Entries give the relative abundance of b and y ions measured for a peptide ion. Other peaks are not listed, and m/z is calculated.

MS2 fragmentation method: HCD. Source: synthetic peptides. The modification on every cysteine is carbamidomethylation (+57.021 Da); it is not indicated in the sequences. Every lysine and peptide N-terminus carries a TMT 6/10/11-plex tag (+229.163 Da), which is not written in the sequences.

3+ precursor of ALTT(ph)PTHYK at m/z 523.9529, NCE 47
(301.207,65) [b1+] (338.703,24) [y3++] (376.276,68) [y1+] (389.226,2) [y4++] (414.291,50) [b2+] (437.753,2) [y5++] (515.339,13) [b3+] (539.339,100) [y2+]
(676.398,15) [y3+] (777.446,6) [y4+] (874.498,2) [y5+]

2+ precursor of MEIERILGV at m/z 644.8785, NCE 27
(118.086,5) [y1+] (175.108,20) [y2+] (288.192,22) [y3+] (361.211,36) [b1+] (444.744,74) [b5++] (490.253,60) [b2+] (501.286,33) [b6++] (557.377,41) [y5+]
(557.828,100) [b7++] (586.339,45) [b8++] (603.337,26) [b3+] (732.380,41) [b4+] (799.504,36) [y7+] (928.546,33) [y8+]

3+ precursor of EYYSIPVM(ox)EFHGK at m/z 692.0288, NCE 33
(285.682,57) [y3++] (359.213,28) [b1+] (376.276,26) [y1+] (423.737,4) [y5++] (433.297,100) [y2+] (497.255,14) [y6++] (522.276,8) [b2+] (570.356,65) [y3+]
(595.315,34) [y8++] (651.858,3) [y9++] (685.339,11) [b3+] (717.424,20) [y4+] (772.371,48) [b4+] (821.395,3) [b11++] (846.467,15) [y5+] (885.456,85) [b5+]
(982.508,3) [b6+] (993.503,5) [y6+] (1081.577,13) [b7+] (1189.624,5) [y8+] (1357.655,3) [b9+] (1504.723,3) [b10+]

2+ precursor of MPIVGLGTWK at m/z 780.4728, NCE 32
(361.211,100) [b1+] (376.276,20) [y1+] (458.263,6) [b2+] (495.303,2) [y7++] (562.355,13) [y2+] (571.348,17) [b3+] (600.371,14) [y9++] (663.403,8) [y3+]
(670.416,20) [b4+] (720.424,27) [y4+] (727.437,8) [b5+] (833.508,8) [y5+] (840.521,11) [b6+] (890.530,39) [y6+] (897.543,4) [b7+] (989.598,21) [y7+]
(998.591,5) [b8+] (1102.682,4) [y8+] (1184.670,3) [b9+] (1199.735,98) [y9+]

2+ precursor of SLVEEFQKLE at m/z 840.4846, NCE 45
(317.202,100) [b1+] (430.286,81) [b2+] (529.355,48) [b3+] (618.402,15) [y3+] (658.397,52) [b4+] (710.416,2) [b8++] (746.461,7) [y4+] (787.440,48) [b5+]
(893.529,8) [y5+] (934.508,14) [b6+] (1022.572,3) [y6+] (1062.567,9) [b7+] (1151.615,3) [y7+]

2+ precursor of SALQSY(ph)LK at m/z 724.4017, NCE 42
(317.202,71) [b1+] (376.276,75) [y1+] (388.239,100) [b2+] (489.360,31) [y2+] (501.323,58) [b3+] (629.382,45) [b4+] (716.414,23) [b5+] (732.389,9) [y3+]
(819.422,18) [y4+] (959.444,6) [b6+] (1060.564,4) [y6+] (1072.528,4) [b7+] (1131.601,4) [y7+]

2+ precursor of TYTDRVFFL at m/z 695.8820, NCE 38
(132.102,13) [y1+] (279.170,67) [y2+] (331.218,67) [b1+] (433.732,100) [b5++] (483.266,20) [b6++] (494.281,40) [b2+] (556.801,40) [b7++] (595.329,40) [b3+]
(630.335,27) [b8++] (681.408,93) [y5+] (710.356,87) [b4+] (897.483,13) [y7+] (1060.546,27) [y8+]

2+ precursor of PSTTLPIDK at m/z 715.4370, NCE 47
(327.223,3) [b1+] (376.276,100) [y1+] (414.255,32) [b2+] (491.303,22) [y2+] (515.303,41) [b3+] (604.387,5) [y3+] (616.350,49) [b4+] (701.440,53) [y4+]
(729.434,13) [b5+] (814.524,4) [y5+] (826.487,1) [b6+] (915.571,1) [y6+] (1054.598,1) [b8+]

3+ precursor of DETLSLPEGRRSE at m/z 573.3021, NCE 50
(148.060,4) [y1+] (235.092,3) [y2+] (274.151,2) [y4++] (302.662,10) [y5++] (345.197,49) [b1+] (391.194,10) [y3+] (474.240,75) [b2+] (547.295,36) [y4+]
(575.287,100) [b3+] (604.316,3) [y5+] (622.833,3) [y11++] (688.371,30) [b4+] (775.404,17) [b5+] (830.411,4) [y7+]

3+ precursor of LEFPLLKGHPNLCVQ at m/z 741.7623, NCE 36
(147.076,17) [y1+] (246.145,8) [y2+] (343.254,9) [b1+] (406.175,4) [y3+] (472.297,14) [b2+] (519.260,1) [y4+] (619.365,18) [b3+] (650.426,24) [b7++]
(678.936,35) [b8++] (716.418,2) [b4+] (730.355,9) [y6+] (747.466,100) [b9++] (802.961,1) [y12++] (829.502,9) [b5+] (853.014,12) [b11++] (909.556,7) [b12++]
(924.436,2) [y8+] (941.016,1) [y14++] (942.586,4) [b6+] (989.571,6) [b13++] (1039.105,2) [b14++] (1281.693,1) [y9+] (1356.865,2) [b8+]

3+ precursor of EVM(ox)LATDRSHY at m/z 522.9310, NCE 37
(182.081,11) [y1+] (281.640,3) [y4++] (319.140,7) [y2+] (359.213,27) [b1+] (389.678,4) [y6++] (406.172,3) [y3+] (425.196,3) [y7++] (458.281,100) [b2+]
(562.273,11) [y4+] (581.310,5) [b8++] (605.317,58) [b3+] (624.826,4) [b9++] (677.300,12) [y5+] (693.356,5) [b10++] (718.401,14) [b4+] (778.348,55) [y6+]
(789.438,1) [b5+] (849.385,39) [y7+] (962.469,10) [y8+] (1005.512,1) [b7+]

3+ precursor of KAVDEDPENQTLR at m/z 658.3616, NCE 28
(175.119,5) [y1+] (294.218,2) [b1++] (329.736,2) [b2++] (379.270,7) [b3++] (429.227,4) [y7++] (436.784,30) [b4++] (501.305,6) [b5++] (558.819,100) [b6++]
(607.345,2) [b7++] (631.352,5) [y5+] (671.866,9) [b8++] (728.888,2) [b9++] (792.917,2) [b10++] (843.441,2) [b11++] (857.448,40) [y7+] (899.983,2) [b12++]
(972.474,2) [y8+] (1101.517,5) [y9+] (1116.630,2) [b6+] (1216.544,2) [y10+]

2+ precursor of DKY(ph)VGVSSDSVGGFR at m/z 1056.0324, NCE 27
(175.119,19) [y1+] (322.187,4) [y2+] (345.197,25) [b1+] (379.209,7) [y3+] (436.230,13) [y4+] (622.331,100) [y6+] (702.455,6) [b2+] (737.358,6) [y7+]
(745.371,5) [b9++] (824.390,8) [y8+] (883.937,62) [y14++] (911.422,15) [y9+] (945.485,5) [b3+] (1044.553,11) [b4+] (1067.512,11) [y11+] (1166.580,5) [y12+]
(1200.643,8) [b6+] (1489.734,35) [b9+] (1766.868,7) [y14+]